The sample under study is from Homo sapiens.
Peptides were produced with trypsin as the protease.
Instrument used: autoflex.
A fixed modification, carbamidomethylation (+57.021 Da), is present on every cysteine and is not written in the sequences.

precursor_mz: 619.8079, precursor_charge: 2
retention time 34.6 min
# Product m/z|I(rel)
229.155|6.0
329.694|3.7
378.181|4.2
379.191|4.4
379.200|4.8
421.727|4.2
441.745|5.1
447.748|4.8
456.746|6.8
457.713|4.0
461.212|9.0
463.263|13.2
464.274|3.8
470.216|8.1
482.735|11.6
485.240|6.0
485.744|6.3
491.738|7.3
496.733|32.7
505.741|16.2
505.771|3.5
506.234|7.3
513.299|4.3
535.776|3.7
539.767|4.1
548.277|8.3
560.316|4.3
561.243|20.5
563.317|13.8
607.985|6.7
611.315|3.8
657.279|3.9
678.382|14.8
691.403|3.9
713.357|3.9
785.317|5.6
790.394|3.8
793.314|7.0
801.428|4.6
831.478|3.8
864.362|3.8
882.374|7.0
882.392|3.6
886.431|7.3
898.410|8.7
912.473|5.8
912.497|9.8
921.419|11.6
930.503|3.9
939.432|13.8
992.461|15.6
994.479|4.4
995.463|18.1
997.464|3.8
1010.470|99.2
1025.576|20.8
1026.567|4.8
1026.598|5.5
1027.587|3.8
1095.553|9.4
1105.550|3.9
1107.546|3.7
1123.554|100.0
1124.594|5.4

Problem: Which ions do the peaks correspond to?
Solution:
m/z 1123.55: b11
m/z 1010.47: b10
m/z 496.73: b10-H2O(2+)
m/z 1025.58: b11-H3PO4
m/z 561.24: b5
m/z 995.46: y10-H2O
m/z 505.74: b10(2+)
m/z 992.46: b10-H2O
m/z 678.38: y7
m/z 939.43: b9
m/z 563.32: y6-H2O
m/z 463.26: b5-H3PO4
m/z 921.42: b9-H2O
m/z 912.50: b10-H3PO4
m/z 1095.55: a11
m/z 461.21: b9-H2O(2+)
m/z 898.41: y9-H2O
m/z 470.22: b9(2+)
m/z 456.75: b10-H3PO4(2+)
m/z 229.16: y2
m/z 379.20: int PPPS
m/z 560.32: b6-H3PO4
m/z 378.18: b7(2+)
m/z 1105.55: b11-H2O

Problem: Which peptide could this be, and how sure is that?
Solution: KPPGT[+79.9663]PPPSALP (prob. 99%)

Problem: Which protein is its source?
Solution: Golgi reassembly-stacking protein 1 (GORASP1, Q9BQQ3), residues 212 to 223.